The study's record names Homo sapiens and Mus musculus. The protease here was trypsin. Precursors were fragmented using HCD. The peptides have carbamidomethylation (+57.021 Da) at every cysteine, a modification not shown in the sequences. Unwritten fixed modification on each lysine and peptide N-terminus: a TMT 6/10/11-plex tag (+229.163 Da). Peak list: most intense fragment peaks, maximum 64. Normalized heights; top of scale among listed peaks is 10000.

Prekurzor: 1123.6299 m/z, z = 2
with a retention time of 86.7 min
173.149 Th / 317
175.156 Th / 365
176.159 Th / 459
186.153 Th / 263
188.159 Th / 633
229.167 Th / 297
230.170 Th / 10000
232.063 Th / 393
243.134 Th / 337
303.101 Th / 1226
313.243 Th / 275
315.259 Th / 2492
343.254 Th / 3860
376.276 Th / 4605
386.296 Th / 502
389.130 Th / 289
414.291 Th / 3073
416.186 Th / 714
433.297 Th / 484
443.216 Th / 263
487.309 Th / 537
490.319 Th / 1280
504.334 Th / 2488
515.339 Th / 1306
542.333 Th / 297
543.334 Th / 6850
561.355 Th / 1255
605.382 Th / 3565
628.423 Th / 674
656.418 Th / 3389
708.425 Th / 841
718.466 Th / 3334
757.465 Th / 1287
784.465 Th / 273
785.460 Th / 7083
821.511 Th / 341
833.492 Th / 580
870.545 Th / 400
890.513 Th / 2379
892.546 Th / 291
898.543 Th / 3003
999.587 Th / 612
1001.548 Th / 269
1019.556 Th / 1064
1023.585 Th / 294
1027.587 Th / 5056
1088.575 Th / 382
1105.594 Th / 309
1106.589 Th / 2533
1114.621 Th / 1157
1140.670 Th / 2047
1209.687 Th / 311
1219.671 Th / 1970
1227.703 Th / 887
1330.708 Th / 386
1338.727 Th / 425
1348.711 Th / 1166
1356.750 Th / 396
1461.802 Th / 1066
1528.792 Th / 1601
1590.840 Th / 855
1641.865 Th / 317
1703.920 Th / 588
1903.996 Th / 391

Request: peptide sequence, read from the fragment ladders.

The precursor at m/z 1123.6299 with charge 2+ has a neutral mass of 2245.245 Da.

y series from the C-terminal end, starting value H2O + H+ (19.018):
y1 376.276: +357.258 = K(+229.16)
y2 504.334: +128.058 = Q
y3 605.382: +101.048 = T
y4 718.466: +113.084 = L/I
y5 833.492: +115.026 = D
y6 890.513: +57.021 = G
y7 1019.556: +129.043 = E
y8 1106.589: +87.033 = S
y9 1219.671: +113.082 = L/I
y10 1348.711: +129.040 = E
y11 1461.802: +113.091 = L/I
y12 1590.840: +129.038 = E
y13 1703.920: +113.080 = L/I
y15 1903.996: +200.076 = a gap that could be A + E
Delta (MH+ - last y): 342.26 = L/I with the terminal +229.16

b ions read from the N-terminal end; the starting point is a proton (1.007):
b1 343.254: +342.247 = L/I with the terminal +229.16
b2 414.291: +71.037 = A
b3 543.334: +129.043 = E
b4 656.418: +113.084 = L/I
b5 785.460: +129.042 = E
b6 898.543: +113.083 = L/I
b7 1027.587: +129.044 = E
b8 1140.670: +113.083 = L/I
b9 1227.703: +87.033 = S
b10 1356.750: +129.047 = E
b12 1528.792: +172.042 = a gap that could be D + G
b13 1641.865: +113.073 = L/I
MH+ - H2O - last b ion: 586.38 = a gap (residues unknown)

Record: peptide LAELELELSEGDITQK, matched; mass 2245.246 Da, calculated. These steps cannot tell L from I.

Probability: 99%
Annotated peaks: 230.17 whole tag, 785.46 b5, 543.33 b3, 1027.59 b7, 376.28 y1, 343.25 b1, 605.38 y3, 656.42 b4, 718.47 y4, 414.29 b2, 898.54 b6, 1106.59 y8, 315.26 a1, 504.33 y2, 890.51 y6, 1140.67 b8, 1219.67 y9, 1528.79 b12, 515.34 a3, 757.47 a5, 1348.71 y10, 1114.62 precursor-H2O²⁺, 1461.80 y11, 1019.56 y7, 1227.70 b9, 1590.84 y12, 628.42 a4, 999.59 a7, 1703.92 y13, 833.49 y5, 487.31 y2-NH3, 386.30 a2, 1338.73 b10-H2O, 870.55 a6, 1356.75 b10, 1904.00 y15, 1330.71 y10-H2O, 1088.58 y8-H2O, 243.13 int(EL), 1641.87 b13, 1209.69 b9-H2O, 389.13 int(SEGD), 1001.55 y7-H2O, 443.22 int(AELE)